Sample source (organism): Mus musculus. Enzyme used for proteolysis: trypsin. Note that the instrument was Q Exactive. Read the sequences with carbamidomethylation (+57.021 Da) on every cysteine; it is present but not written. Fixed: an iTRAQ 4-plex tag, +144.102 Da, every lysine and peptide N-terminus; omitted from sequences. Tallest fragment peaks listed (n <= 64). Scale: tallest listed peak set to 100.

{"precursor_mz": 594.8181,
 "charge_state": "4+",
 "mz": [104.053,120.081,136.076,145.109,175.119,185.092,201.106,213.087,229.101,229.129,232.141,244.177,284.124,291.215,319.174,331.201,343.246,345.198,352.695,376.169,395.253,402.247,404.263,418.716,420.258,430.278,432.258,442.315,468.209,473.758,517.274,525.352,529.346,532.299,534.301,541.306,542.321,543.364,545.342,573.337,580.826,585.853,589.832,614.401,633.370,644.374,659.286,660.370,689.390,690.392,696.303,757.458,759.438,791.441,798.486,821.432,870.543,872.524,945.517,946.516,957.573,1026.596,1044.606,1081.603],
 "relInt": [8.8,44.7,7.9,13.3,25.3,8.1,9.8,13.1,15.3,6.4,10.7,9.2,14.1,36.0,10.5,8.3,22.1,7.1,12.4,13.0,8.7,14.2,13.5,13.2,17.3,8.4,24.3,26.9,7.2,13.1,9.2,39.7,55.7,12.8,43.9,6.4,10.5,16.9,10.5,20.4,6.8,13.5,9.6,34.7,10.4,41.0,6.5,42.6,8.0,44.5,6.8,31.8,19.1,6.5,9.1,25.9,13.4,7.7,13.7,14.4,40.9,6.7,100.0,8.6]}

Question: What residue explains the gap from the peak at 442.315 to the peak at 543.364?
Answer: The gap comes to 101.049. The residue that fits is threonine (T), residue mass 101.048.

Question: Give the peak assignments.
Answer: 291.215: y1 +K, 420.258: y2 +E, 534.301: y3 +N, 633.370: y4 +V, 690.392: y5 +G, 821.432: y6 +M, 244.177: b1 +V, 343.246: b2 +V, 442.315: b3 +V, 543.364: b4 +T, 614.401: b5 +A, 798.486: b7 +PS, 1081.603: b10 +PDA, 402.247: y2-H2O, 517.274: y3-NH3, 525.352: b4-H2O, 284.124: int. PDA, 376.169: int. PMF, 468.209: int. PSPDA, 659.286: int. PDAPMF, 104.053: immonium M, 120.081: immonium F, 145.109: whole tag

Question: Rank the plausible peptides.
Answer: VVVTAPSPDAPMFVMGVNEK
ID confidence: 99%

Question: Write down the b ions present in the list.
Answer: b1, b2, b3, b4, b5, b7 and b10.